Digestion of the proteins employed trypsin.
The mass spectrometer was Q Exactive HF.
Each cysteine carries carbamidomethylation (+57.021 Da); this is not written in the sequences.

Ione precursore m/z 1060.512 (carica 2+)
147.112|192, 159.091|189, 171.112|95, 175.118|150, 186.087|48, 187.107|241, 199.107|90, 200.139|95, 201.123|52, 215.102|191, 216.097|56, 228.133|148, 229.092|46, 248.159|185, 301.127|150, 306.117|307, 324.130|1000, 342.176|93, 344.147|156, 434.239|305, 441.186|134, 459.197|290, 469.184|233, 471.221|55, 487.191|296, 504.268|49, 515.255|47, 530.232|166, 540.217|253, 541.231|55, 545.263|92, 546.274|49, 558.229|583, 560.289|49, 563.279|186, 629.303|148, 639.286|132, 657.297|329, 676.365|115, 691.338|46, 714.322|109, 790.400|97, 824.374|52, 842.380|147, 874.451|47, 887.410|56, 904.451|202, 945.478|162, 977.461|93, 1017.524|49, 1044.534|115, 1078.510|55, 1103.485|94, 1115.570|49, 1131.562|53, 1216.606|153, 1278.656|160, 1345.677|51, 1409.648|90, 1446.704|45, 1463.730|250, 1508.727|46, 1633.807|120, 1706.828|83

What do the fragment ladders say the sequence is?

With m/z 1060.512 and charge 2+, the precursor has a neutral mass of 2119.009 Da.

y series (read from the C-terminus; start 19.018, water plus a proton):
y1 147.112: +128.094 = K
y2 248.159: +101.047 = T
y3 434.239: +186.080 = W
y4 563.279: +129.040 = E
y5 676.365: +113.086 = L/I
y6 790.400: +114.035 = N
y7 904.451: +114.051 = N
y8 1017.524: +113.073 = L/I
y9 1131.562: +114.038 = N
y? 1463.730: +332.168 = an unread stretch
Going from the last y ion to the whole peptide (MH+): 656.29 = an unread stretch

We read the b series from the N-terminus, starting from a proton (1.007):
b? 324.130: +323.123 = maybe H + W; order not shown
b? 487.191: +163.061 = Y
b? 558.229: +71.038 = A
b? 657.297: +99.068 = V
b? 714.322: +57.025 = G
b? 842.380: +128.058 = Q
b? 1103.485: +261.105 = maybe F + N; order not shown

From b 842.380, y 1131.562 and the neutral mass: 147.08 = F

The steps fix <323.123>YAVGQFNLNNLEWTK, where a mass stands for residues that they leave open. L = Leu or Ile.

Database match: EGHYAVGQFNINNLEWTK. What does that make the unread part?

323.123 = EGH (calculated 323.123)
The whole peptide comes to 2119.012 Da, against 2119.009 measured.

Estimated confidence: confident, 99%
Peak assignments:
* 147.112 = y1
* 159.091 = imm. W
* 171.112 = int. AV
* 186.087 = int. GQ
* 200.139 = int. NI-CO
* 228.133 = int. NI
* 229.092 = int. NN
* 248.159 = y2
* 301.127 = int. HY
* 306.117 = b3-H2O
* 324.130 = b3
* 342.176 = int. NIN
* 434.239 = y3
* 459.197 = a4
* 469.184 = b4-H2O
* 471.221 = int. NNLE
* 487.191 = b4
* 530.232 = a5
* 540.217 = b5-H2O
* 545.263 = y4-H2O
* 558.229 = b5
* 563.279 = y4
* 629.303 = a6
* 639.286 = b6-H2O
* 657.297 = b6
* 676.365 = y5
* 714.322 = b7
* 790.400 = y6
* 824.374 = b8-H2O
* 842.380 = b8
* 887.410 = y7-NH3
* 904.451 = y7
* 1017.524 = y8
* 1103.485 = b10
* 1131.562 = y9
* 1278.656 = y10
* 1446.704 = y12-NH3
* 1463.730 = y12
* 1633.807 = y14